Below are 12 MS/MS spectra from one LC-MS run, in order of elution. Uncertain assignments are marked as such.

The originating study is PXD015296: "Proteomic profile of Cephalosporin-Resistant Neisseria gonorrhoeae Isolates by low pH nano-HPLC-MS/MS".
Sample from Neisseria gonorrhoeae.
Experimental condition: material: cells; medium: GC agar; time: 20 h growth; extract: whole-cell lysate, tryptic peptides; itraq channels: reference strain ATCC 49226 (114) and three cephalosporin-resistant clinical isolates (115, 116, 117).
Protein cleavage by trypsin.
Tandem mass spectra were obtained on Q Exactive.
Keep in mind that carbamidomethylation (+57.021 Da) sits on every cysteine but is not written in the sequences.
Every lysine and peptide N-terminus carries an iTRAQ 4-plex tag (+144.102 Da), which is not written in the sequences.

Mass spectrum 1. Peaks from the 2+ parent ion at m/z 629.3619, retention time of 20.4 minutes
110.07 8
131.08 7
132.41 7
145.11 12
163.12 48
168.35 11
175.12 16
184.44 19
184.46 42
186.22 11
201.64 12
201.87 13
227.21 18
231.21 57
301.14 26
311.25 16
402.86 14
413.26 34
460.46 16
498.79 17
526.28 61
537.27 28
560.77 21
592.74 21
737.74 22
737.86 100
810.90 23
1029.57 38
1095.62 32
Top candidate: no peptide assigned

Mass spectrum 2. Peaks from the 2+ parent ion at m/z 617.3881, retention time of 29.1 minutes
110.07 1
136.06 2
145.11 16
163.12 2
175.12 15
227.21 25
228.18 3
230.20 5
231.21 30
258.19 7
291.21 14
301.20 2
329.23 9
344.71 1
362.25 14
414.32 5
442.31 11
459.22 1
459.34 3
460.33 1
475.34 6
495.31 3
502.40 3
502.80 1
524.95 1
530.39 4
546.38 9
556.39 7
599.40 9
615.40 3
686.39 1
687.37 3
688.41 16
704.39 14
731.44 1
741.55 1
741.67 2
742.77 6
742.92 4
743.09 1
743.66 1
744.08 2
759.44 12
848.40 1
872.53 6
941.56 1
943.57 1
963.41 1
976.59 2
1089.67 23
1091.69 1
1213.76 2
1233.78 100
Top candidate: MNPKIAK (35%)
Labelled peaks: 145.11 [whole tag] | 291.21 [y1+] | 362.25 [y2+] | 475.34 [y3+] | 759.44 [b4+] | 872.53 [b5+] | 943.57 [b6+]

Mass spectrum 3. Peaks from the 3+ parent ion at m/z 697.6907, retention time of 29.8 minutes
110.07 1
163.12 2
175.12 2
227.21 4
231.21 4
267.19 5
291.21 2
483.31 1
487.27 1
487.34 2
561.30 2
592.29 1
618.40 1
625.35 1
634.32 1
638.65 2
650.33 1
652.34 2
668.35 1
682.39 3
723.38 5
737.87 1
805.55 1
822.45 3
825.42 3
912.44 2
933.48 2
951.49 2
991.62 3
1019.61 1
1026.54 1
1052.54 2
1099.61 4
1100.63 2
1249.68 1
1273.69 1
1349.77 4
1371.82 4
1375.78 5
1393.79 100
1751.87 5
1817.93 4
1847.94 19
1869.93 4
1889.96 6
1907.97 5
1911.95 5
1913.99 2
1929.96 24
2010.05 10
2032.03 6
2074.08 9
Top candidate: RANSHNSQTEVAATAAYR (90%)
Labelled peaks: 110.07 [imm H] | 175.12 [y1+] | 634.32 [y12++] | 652.34 [y6+] | 723.38 [y7+] | 822.45 [y8+] | 933.48 [y9-H2O+] | 951.49 [y9+] | 1052.54 [y10+]

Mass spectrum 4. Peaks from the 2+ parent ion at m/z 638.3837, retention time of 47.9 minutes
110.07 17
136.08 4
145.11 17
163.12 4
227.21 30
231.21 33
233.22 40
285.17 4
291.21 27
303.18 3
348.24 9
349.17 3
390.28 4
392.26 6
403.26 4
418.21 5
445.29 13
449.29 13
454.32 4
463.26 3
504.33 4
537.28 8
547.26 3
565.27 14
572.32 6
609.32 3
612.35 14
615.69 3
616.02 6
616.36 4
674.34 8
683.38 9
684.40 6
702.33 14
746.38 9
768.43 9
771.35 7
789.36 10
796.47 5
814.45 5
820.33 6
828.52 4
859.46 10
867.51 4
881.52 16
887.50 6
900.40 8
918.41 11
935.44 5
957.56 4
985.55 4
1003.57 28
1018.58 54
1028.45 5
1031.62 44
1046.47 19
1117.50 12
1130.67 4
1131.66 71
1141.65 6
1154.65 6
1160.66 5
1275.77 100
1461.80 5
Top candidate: no confident match

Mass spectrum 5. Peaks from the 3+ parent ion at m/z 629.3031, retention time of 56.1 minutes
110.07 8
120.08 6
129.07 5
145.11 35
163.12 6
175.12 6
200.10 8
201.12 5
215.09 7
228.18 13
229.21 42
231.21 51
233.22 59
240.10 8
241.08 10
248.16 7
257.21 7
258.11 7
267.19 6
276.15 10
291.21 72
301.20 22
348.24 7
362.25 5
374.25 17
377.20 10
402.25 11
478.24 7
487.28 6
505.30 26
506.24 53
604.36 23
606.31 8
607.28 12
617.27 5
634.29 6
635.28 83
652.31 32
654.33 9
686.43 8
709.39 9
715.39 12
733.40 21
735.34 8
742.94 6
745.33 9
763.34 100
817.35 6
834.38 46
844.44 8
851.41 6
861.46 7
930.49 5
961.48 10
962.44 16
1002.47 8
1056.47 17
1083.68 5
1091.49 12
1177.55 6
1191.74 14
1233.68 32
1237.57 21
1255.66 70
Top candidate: none found

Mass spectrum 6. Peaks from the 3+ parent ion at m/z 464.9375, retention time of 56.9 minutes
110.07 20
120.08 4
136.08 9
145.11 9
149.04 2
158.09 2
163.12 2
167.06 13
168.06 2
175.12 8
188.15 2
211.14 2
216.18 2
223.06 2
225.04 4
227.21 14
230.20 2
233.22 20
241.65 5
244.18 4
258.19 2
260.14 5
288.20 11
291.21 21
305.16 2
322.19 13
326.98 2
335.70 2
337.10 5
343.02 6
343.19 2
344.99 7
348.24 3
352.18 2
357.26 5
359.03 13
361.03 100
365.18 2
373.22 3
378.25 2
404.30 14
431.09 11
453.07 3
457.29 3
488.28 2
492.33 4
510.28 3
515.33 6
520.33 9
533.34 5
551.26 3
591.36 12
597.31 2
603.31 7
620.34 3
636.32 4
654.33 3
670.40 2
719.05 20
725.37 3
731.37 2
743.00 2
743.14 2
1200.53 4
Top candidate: VLYAMHELK picked at isotope +1 (90%)
Labelled peaks: 110.07 [imm H] | 136.08 [imm Y] | 145.11 [whole tag] | 216.18 [a1+] | 244.18 [b1+] | 291.21 [y1+] | 335.70 [y4++] | 357.26 [b2+] | 404.30 [y2+] | 492.33 [a3+] | 515.33 [y3-H2O+] | 520.33 [b3+] | 533.34 [y3+] | 591.36 [b4+] | 670.40 [y4+]

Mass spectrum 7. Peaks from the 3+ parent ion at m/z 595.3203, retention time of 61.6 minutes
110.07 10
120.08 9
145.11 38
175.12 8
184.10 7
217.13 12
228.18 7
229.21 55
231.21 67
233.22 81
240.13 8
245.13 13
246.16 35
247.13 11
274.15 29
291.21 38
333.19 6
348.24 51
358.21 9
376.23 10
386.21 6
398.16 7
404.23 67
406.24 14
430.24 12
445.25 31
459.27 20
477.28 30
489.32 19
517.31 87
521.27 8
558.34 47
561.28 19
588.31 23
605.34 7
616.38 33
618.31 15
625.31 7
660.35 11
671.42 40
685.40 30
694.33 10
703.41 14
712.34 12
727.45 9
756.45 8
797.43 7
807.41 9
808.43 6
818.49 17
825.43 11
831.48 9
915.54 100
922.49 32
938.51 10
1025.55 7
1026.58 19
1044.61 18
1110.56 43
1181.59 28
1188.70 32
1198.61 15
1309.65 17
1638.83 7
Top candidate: no reliable match

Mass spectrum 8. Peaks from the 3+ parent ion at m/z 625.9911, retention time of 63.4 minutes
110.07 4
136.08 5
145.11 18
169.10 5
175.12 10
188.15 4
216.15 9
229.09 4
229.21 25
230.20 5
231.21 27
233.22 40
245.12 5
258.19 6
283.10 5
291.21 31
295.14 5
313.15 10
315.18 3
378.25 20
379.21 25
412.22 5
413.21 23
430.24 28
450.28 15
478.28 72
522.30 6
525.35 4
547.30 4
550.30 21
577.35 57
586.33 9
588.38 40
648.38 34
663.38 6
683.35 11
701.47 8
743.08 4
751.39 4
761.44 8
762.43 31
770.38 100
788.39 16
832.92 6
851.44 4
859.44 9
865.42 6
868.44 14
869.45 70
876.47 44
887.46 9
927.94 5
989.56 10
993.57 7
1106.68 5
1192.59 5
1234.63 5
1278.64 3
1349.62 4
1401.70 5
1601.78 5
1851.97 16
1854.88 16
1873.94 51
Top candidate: no peptide assigned

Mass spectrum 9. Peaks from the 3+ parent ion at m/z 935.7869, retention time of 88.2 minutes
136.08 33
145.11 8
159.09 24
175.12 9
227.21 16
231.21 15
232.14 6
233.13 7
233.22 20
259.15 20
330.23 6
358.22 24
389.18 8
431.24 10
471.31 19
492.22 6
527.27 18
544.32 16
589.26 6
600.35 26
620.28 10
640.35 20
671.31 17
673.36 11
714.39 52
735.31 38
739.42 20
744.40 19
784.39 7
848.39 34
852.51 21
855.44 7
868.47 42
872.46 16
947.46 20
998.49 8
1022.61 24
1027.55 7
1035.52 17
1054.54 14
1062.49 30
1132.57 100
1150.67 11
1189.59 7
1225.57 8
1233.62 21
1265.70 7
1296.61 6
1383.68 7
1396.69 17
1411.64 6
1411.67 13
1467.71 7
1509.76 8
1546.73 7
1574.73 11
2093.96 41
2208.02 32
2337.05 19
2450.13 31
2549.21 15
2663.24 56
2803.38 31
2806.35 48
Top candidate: unassigned

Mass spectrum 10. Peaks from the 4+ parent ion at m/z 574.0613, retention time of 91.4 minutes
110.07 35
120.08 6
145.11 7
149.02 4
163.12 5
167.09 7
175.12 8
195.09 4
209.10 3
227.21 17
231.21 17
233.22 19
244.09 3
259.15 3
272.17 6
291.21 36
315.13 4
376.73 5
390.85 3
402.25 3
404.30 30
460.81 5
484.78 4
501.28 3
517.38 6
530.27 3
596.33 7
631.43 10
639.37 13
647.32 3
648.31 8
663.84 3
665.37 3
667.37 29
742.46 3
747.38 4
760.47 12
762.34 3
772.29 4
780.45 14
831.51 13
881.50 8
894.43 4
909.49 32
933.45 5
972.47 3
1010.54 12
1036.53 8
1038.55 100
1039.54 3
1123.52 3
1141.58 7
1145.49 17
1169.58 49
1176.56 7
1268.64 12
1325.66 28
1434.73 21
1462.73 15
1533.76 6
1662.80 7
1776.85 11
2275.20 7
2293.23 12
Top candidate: unknown

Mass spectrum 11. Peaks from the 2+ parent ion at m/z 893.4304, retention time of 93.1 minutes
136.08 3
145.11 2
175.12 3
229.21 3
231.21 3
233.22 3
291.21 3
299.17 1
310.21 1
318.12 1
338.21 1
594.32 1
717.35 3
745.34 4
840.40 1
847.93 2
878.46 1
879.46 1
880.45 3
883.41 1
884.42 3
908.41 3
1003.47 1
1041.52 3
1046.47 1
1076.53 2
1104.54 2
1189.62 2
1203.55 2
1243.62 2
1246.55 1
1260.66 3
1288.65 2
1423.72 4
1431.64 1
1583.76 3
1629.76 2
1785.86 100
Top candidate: ISGEHGLMFTAYCR (60%)
Labelled peaks: 136.08 [imm Y] | 145.11 [whole tag] | 175.12 [y1+] | 318.12 [y2-NH3+] | 717.35 [b12-H2O++] | 884.42 [parent-H2O++] | 1260.66 [a11+] | 1288.65 [b11+] | 1785.86 [parent+]

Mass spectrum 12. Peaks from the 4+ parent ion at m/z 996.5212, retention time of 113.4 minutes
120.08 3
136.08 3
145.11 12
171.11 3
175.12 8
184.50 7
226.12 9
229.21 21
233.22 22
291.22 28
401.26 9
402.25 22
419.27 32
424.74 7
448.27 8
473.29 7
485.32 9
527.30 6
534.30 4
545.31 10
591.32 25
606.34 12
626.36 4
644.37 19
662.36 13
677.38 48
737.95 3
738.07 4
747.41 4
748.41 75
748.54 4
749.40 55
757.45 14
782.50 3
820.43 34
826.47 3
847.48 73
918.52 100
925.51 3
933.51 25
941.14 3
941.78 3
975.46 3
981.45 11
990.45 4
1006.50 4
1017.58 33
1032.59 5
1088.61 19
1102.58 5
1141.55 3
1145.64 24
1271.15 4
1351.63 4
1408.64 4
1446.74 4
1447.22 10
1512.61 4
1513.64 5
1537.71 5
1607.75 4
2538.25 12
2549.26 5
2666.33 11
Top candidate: unknown